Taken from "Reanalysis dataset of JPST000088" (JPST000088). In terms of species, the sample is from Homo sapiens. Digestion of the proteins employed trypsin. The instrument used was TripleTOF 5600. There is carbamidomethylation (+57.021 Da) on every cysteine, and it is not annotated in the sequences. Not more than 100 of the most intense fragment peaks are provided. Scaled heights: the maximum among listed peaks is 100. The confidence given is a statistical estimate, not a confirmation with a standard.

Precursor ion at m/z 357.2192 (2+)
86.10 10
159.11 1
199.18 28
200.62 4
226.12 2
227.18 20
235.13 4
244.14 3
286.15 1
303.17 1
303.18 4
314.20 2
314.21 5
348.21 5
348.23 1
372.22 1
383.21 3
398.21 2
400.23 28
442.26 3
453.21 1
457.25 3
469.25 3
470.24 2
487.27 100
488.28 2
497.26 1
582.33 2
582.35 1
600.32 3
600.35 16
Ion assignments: 303.18 y3 +GAR, 400.23 y4 +P, 200.62 y4++, 487.27 y5 +S, 244.14 y5++, 600.35 y6 +L, 227.18 b2 +LL, 314.21 b3 +S, 383.21 y4-NH3, 469.25 y5-H2O, 470.24 y5-NH3, 235.13 y5-H2O++, 199.18 a2, 348.21 parent-H2O++, 226.12 internal-PGA, 86.10 imm. L/I
Candidates, best first:
  LLSPGAR 0.95
Elemental formula: C31H56N10O9
Calculated monoisotopic mass: 712.4232 Da
Mass error: +0.9 ppm
Bonds covered: 4 of 6
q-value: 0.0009
Protein: Catechol O-methyltransferase (COMT, P21964)
Protein positions: 129-135
Protein's organism: Homo sapiens
Observed mass: 712.424 Da
Order not shown by the fragments: G5-R7